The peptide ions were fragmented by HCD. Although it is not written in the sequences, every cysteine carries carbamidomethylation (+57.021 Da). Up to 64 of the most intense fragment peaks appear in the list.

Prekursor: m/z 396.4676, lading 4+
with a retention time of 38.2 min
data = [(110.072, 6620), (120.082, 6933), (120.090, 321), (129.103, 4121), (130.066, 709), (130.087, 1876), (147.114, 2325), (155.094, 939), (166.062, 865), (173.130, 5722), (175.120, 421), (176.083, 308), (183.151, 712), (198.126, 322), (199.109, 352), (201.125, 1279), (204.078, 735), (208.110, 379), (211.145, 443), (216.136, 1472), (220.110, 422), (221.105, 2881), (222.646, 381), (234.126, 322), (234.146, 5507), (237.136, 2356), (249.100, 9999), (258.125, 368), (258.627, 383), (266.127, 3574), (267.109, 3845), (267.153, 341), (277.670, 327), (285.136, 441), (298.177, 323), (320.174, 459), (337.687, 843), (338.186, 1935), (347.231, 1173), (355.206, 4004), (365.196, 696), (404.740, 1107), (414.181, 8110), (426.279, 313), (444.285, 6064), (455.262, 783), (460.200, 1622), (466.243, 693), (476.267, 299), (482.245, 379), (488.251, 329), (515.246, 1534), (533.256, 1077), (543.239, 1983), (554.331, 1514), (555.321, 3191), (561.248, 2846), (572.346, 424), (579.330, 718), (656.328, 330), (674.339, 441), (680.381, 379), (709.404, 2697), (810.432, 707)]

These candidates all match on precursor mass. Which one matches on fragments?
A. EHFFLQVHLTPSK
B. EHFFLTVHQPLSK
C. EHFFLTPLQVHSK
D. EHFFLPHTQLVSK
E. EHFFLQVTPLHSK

Candidate B, EHFFLTVHQPLSK.

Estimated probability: 0.99
Annotated peaks:
110.07 → imm. H
120.08 → imm. F
129.10 → y1-H2O
130.09 → y1-NH3
147.11 → y1
173.13 → int. TV-CO
183.15 → int. PL-CO
201.13 → int. TV
211.15 → int. PL
216.14 → y2-H2O
222.65 → y4++
234.15 → y2
237.14 → y6+++
249.10 → b2-H2O
266.13 → int. HQ
267.11 → b2
277.67 → y5-H2O++
285.14 → int. HF
298.18 → int. PLS
320.17 → int. TVH-H2O
338.19 → int. TVH
347.23 → y3
355.21 → y6++
365.20 → int. VHQ
404.74 → y7++
414.18 → b3
426.28 → y4-H2O
444.29 → y4
455.26 → y8++
466.24 → int. TVHQ
476.27 → int. HQPL
533.26 → a4
543.24 → b4-H2O
554.33 → y5-H2O
555.32 → y5-NH3
561.25 → b4
572.35 → y5
656.33 → b5-H2O
674.34 → b5
709.40 → y6